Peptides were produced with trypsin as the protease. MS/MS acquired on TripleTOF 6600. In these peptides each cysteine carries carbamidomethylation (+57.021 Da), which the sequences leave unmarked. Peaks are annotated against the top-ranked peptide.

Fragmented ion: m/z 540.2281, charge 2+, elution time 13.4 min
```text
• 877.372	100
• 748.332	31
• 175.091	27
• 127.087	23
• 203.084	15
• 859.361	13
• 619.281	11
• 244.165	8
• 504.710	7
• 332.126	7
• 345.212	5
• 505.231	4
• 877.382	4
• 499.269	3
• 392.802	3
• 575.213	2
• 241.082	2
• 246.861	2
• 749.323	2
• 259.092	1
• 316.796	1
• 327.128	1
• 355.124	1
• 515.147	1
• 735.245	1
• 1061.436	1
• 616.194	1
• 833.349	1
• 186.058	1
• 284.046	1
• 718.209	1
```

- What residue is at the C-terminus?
  The residue is lysine (K).

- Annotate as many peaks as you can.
  877.372: y7 | 748.332: y6 | 175.091: a2 | 203.084: b2 | 859.361: y7-H2O | 619.281: y5 | 244.165: y2 | 504.710: y8++ | 332.126: b3 | 345.212: y3 | 575.213: b5 | 241.082: internal EE-H2O | 259.092: internal EE | 735.245: b6 | 718.209: b6-NH3

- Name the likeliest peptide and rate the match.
  1) AMEENCTPK: secure

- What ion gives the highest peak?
  At m/z 877.372 the ion is y7, which denotes the last 7 residues (EENCTPK), charge 1+.